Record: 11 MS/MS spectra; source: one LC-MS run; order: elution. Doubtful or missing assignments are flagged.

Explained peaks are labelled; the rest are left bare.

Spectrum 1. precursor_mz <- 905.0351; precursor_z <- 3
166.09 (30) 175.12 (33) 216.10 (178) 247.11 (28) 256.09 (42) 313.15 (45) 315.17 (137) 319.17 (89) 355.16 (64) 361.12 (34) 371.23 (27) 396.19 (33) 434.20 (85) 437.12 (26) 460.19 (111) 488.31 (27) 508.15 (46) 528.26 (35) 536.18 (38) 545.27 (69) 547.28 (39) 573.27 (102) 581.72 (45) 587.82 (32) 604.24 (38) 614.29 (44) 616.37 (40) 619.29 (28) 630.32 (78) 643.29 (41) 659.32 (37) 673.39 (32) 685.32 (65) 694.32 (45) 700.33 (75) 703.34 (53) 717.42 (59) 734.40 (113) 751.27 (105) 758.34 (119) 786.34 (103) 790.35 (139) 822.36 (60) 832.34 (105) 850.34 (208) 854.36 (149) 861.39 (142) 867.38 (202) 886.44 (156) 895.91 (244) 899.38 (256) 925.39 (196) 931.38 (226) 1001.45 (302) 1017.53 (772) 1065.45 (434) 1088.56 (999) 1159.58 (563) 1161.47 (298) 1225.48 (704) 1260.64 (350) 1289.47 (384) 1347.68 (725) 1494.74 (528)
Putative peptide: unassigned

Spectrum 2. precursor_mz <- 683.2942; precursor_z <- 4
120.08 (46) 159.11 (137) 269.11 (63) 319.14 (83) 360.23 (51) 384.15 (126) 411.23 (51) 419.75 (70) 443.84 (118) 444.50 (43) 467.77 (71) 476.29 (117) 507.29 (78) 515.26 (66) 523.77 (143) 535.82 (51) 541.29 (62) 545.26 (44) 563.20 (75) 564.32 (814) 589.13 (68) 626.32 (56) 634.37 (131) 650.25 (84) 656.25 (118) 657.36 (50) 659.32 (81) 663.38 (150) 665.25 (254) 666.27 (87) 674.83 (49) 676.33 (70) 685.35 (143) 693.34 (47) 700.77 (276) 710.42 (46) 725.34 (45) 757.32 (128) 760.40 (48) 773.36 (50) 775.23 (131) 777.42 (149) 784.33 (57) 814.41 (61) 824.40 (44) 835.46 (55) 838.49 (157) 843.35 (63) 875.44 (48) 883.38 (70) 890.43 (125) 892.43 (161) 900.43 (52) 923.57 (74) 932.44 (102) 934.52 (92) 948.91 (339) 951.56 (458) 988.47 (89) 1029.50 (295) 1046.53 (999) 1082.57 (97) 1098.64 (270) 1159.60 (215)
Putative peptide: no reliable match

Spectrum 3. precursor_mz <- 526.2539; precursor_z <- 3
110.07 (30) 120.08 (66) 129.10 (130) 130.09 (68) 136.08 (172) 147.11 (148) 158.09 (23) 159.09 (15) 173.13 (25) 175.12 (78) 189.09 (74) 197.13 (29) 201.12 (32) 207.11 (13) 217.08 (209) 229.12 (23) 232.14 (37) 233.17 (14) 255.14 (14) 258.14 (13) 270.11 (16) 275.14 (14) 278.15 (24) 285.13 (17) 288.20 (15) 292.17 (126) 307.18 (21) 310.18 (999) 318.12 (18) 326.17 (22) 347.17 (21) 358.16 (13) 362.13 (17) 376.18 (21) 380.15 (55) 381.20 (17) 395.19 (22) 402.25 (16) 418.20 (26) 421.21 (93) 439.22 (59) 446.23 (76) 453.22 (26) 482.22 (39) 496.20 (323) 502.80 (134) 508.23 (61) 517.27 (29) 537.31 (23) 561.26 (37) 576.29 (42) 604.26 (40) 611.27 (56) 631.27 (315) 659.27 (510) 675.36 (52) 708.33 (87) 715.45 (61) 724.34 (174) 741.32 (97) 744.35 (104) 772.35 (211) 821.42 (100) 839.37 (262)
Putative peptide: unidentified

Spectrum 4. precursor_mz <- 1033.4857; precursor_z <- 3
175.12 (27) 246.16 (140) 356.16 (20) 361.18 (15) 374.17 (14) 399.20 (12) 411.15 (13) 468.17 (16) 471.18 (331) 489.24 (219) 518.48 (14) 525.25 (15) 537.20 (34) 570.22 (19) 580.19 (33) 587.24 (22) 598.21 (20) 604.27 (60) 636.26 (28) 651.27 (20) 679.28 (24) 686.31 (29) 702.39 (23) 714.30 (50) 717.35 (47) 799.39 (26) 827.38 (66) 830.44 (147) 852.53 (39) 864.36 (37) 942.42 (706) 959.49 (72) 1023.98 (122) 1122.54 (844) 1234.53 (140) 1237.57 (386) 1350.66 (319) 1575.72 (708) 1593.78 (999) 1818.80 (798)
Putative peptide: none found

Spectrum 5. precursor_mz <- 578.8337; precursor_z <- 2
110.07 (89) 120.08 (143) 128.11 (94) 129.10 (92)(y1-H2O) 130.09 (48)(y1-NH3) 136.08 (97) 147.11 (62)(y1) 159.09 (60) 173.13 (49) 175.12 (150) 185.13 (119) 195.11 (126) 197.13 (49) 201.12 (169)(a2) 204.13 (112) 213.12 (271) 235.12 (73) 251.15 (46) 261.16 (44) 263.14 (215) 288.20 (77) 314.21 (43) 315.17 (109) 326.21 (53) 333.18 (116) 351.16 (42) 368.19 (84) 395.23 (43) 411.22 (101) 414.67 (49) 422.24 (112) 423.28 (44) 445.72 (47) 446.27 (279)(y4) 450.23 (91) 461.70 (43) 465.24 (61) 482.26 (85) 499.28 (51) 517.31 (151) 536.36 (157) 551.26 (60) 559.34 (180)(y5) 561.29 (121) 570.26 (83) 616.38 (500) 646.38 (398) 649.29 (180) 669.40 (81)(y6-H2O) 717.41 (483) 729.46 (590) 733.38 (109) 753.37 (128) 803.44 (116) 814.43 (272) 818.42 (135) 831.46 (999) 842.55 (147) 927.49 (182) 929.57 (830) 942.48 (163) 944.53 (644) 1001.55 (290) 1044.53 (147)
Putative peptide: LDQLQLEGLK, 0.55
Probable second peptide in the scan: EVSLLVASIAR, 2+, precursor 579.35. Ions: 175.12 -> y1, 517.31 -> y5, 616.38 -> y6, 729.46 -> y7, 842.55 -> y8

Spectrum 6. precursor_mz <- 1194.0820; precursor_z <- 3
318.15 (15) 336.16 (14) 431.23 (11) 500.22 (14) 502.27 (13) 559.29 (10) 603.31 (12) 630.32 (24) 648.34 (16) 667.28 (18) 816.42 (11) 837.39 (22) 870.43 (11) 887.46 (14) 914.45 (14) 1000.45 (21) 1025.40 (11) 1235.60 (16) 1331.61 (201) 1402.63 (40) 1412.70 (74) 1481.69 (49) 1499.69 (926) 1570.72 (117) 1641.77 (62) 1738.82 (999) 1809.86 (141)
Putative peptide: unassigned
Several fragments fit a peptide of similar m/z: YATLQAPAAPAPSFYGITSSGC(cam)R, 2+, precursor 1193.59. Ions: 336.16 -> b3, 648.34 -> b6, 667.28 -> y6, 837.39 -> y8, 887.46 -> b9, 1000.45 -> y9, 1331.61 -> y12, 1402.63 -> y13, 1499.69 -> y14, 1641.77 -> y16, 1738.82 -> y17, 1809.86 -> y18

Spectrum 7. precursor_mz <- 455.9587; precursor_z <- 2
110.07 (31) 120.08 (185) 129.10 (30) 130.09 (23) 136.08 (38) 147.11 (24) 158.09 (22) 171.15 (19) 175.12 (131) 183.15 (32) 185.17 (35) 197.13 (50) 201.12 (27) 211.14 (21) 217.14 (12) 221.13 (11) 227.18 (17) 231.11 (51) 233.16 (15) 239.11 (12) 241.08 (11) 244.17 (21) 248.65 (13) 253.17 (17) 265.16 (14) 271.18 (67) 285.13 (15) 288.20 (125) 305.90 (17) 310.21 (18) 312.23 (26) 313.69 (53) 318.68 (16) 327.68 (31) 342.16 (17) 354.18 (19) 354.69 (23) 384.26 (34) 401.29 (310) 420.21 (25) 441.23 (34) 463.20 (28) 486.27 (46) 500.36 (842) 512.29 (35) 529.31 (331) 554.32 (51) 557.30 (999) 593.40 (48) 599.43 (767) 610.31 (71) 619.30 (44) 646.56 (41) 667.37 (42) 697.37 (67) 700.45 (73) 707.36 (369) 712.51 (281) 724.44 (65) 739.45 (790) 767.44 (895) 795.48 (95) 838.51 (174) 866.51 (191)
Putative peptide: unassigned
Several fragments fit a peptide of similar m/z: LRESAPLVVLLR, 3+, precursor 455.96. Ions: 175.12 -> y1, 288.20 -> y2, 401.29 -> y3, 486.27 -> b4, 500.36 -> y4, 557.30 -> b5, 599.43 -> y5, 712.51 -> y6, 767.44 -> b7, 866.51 -> b8

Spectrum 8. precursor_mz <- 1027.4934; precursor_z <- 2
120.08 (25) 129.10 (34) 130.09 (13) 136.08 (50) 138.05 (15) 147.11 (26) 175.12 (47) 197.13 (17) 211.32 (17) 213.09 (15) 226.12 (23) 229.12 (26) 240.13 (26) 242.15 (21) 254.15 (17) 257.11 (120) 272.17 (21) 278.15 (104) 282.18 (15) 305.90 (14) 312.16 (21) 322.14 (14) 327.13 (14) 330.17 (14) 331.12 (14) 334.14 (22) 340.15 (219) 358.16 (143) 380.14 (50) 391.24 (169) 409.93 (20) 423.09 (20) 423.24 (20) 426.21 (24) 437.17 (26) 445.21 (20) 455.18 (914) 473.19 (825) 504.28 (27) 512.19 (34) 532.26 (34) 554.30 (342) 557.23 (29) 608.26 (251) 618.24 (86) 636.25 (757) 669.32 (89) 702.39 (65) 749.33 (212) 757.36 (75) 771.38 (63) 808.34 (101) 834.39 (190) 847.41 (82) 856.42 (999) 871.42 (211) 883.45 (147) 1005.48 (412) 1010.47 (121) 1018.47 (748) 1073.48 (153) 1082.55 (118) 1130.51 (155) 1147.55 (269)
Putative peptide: no peptide assigned

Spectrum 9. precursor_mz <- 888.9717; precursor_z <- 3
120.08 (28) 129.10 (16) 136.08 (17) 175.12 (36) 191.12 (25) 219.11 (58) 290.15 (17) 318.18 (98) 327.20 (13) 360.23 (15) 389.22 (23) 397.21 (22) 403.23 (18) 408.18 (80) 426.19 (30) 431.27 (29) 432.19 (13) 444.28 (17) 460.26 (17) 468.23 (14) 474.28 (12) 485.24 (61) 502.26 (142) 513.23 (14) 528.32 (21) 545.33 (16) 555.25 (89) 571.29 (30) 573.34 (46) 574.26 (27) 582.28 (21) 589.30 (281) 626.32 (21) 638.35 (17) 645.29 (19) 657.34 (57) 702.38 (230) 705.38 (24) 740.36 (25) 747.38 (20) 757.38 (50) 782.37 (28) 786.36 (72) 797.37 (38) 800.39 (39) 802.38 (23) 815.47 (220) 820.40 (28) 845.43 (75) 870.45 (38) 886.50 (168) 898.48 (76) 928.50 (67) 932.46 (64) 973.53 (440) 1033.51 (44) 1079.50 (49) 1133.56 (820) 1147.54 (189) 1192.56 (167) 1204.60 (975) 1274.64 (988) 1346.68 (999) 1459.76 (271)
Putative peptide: not identified
Several fragments fit a peptide of similar m/z: AFVLAAAC(cam)SALLSPTER, 2+, precursor 888.97. Ions: 175.12 -> y1, 219.11 -> b2, 318.18 -> b3, 431.27 -> b4, 502.26 -> y4, 573.34 -> b6, 589.30 -> y5, 702.38 -> y6, 815.47 -> y7, 886.50 -> y8, 973.53 -> y9, 1133.56 -> y10, 1204.60 -> y11, 1346.68 -> y13, 1459.76 -> y14

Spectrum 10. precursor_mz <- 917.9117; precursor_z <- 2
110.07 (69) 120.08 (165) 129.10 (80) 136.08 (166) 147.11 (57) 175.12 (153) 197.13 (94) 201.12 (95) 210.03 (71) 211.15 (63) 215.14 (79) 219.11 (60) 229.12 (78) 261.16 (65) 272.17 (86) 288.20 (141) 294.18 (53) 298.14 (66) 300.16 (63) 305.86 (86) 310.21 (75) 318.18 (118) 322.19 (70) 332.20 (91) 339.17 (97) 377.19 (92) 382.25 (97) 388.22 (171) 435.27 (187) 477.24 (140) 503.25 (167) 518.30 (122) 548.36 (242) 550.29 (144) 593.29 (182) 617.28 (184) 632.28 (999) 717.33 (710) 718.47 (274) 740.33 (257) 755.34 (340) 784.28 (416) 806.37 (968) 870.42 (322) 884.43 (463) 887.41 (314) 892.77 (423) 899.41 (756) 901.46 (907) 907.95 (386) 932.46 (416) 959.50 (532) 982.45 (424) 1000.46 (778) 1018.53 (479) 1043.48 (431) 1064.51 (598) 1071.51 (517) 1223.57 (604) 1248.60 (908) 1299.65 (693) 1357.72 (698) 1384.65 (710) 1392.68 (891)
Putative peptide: none found

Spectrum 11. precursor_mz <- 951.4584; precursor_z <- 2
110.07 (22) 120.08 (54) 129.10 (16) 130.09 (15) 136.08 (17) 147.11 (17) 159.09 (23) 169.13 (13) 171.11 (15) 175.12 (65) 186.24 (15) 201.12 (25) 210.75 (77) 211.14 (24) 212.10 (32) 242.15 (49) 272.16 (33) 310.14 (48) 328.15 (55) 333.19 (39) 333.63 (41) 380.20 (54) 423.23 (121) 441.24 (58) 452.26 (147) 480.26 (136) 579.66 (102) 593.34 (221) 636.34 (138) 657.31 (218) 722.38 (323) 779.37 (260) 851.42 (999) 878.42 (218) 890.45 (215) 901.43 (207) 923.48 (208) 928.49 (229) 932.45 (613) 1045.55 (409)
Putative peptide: no confident match

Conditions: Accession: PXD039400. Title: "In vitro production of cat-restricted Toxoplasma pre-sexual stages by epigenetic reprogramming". The study covers Homo sapiens and Toxoplasma gondii RH. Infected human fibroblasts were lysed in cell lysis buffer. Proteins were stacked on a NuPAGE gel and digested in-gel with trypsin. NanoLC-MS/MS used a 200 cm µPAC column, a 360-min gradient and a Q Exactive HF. Recorded for this sample: strain: RH AP2XII-1 mAID / AP2XI-2 mAID; material: infected human foreskin fibroblast cells; genotype: AP2XII-1 and AP2XI-2 conditional double knockdown (auxin-inducible degron); treatment: indole-3-acetic acid (AP2 depletion); time: 48 h; medium: DMEM with 10% fetal bovine serum. enzyme=trypsin. The data come from Q Exactive HF.